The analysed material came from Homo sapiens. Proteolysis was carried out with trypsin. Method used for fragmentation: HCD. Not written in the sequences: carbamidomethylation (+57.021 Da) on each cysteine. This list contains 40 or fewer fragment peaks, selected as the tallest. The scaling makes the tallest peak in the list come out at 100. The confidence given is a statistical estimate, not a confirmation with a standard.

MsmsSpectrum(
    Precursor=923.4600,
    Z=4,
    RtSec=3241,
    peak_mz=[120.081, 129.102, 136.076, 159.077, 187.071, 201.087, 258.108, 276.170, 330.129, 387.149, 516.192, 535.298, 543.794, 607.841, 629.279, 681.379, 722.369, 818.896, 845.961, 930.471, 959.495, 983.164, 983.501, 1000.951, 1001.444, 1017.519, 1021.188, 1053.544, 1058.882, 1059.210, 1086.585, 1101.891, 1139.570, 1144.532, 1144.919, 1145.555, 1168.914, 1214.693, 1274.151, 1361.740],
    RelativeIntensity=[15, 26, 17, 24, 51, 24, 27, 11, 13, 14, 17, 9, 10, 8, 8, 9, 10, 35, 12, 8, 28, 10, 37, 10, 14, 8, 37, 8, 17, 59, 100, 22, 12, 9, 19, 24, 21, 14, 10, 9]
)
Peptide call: DAAEELNASSRPQTWDEVTVEFKPGLFHGVGFR selected as M+1
Match confidence: very likely, 85%
Also possible: -
Mods: none
Share of listed intensity explained: 77%
Cleavages seen: 15 of 32
Source protein: G-protein coupled receptor-associated sorting protein 2 (GPRASP2, Q96D09)
Protein positions: 477-509
Observed mass: 3689.811 Da (M+1 peak)
Order not shown by the fragments: D1-A2, S10-R11, P12-W15, D16-V18, T19-E21, P24-H28, G29-R33
Ions assigned: {"immonium F": 120.081, "a(2)": 159.077, "b(2)": 187.071, "internal-AE": 201.087, "b(3)": 258.108, "internal-FK": 276.170, "internal-AEE": 330.129, "b(4)": 387.149, "b(5)": 516.192, "y(5)": 535.298, "y(10) 2+": 543.794, "y(11) 2+": 607.841, "b(6)": 629.279, "y(12) 2+": 681.379, "y(15) 2+": 845.961, "y(24) 3+": 930.471, "y(25) 3+": 959.495, "y(26) 3+": 983.164, "y(26) 3+ isotope": 983.501, "y(18) 2+": 1017.519, "y(27) 3+": 1021.188, "y(28) 3+": 1058.882, "y(28) 3+ isotope": 1059.210, "y(10)": 1086.585, "y(29) 3+": 1101.891, "b(11)": 1144.532, "y(30) 3+": 1144.919, "y(11)": 1214.693, "y(12)": 1361.740}